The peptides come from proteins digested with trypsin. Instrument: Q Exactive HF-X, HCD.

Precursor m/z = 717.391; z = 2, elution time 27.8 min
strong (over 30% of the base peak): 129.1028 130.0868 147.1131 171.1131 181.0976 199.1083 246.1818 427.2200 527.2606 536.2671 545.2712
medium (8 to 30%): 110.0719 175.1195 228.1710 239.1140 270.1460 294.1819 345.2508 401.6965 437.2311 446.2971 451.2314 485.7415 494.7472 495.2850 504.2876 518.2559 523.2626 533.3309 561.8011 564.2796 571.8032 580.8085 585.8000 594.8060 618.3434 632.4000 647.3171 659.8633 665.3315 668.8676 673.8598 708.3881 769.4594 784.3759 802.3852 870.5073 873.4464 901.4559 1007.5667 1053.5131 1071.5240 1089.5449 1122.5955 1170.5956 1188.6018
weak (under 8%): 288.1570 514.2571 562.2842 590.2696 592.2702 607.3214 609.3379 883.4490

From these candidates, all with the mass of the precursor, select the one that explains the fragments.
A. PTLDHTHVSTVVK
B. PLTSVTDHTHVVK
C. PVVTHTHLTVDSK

Answer: A (PTLDHTHVSTVVK).

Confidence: almost certain
Fragment assignments: 110.0719 -> immonium H, 129.1028 -> y1-18, 130.0868 -> y1-17, 147.1131 -> y1, 171.1131 -> a2, 181.0976 -> b2-18, 199.1083 -> b2, 228.1710 -> y2-18, 239.1140 -> internal-HT, 246.1818 -> y2, 270.1460 -> internal-VST-18, 288.1570 -> internal-VST, 294.1819 -> b3-18, 345.2508 -> y3, 401.6965 -> b7^2+, 427.2200 -> b4, 446.2971 -> y4, 451.2314 -> b8^2+, 485.7415 -> b9-18^2+, 494.7472 -> b9^2+, 495.2850 -> y9-18^2+, 504.2876 -> y9^2+, 533.3309 -> y5, 536.2671 -> b10-18^2+, 545.2712 -> b10^2+, 561.8011 -> y10^2+, 564.2796 -> b5, 585.8000 -> b11-18^2+, 594.8060 -> b11^2+, 609.3379 -> y11-18^2+, 618.3434 -> y11^2+, 632.4000 -> y6, 647.3171 -> b6-18, 659.8633 -> y12-18^2+, 665.3315 -> b6, 668.8676 -> y12^2+, 708.3881 -> precursor-18^2+, 769.4594 -> y7, 784.3759 -> b7-18, 802.3852 -> b7, 870.5073 -> y8, 883.4490 -> b8-18, 901.4559 -> b8, 1007.5667 -> y9, 1071.5240 -> b10-18, 1089.5449 -> b10, 1122.5955 -> y10, 1170.5956 -> b11-18, 1188.6018 -> b11